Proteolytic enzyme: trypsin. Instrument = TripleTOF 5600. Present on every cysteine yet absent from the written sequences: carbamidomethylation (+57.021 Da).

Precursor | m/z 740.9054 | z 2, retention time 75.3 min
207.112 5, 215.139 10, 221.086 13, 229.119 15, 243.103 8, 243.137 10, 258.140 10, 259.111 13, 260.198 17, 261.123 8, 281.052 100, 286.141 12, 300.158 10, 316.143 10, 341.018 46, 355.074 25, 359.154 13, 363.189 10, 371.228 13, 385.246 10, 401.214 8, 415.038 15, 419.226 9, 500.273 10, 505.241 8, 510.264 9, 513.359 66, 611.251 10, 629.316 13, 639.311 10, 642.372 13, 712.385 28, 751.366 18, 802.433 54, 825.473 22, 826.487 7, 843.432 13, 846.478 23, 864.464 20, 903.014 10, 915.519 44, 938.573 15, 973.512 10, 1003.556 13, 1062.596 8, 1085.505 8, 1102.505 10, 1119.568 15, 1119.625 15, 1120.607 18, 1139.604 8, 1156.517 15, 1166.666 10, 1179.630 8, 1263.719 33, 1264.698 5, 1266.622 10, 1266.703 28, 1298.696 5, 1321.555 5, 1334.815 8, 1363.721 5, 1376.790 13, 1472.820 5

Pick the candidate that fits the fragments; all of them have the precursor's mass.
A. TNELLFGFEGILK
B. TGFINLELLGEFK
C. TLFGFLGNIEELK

Answer: C

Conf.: 0.99
Peak identities: [(802.433, "y7"), (915.519, "y8"), (260.198, "y2"), (1119.625, "y10"), (371.228, "y3-H2O"), (215.139, "b2"), (500.273, "y4-H2O"), (419.226, "b4"), (401.214, "b4-H2O"), (1062.596, "y9")]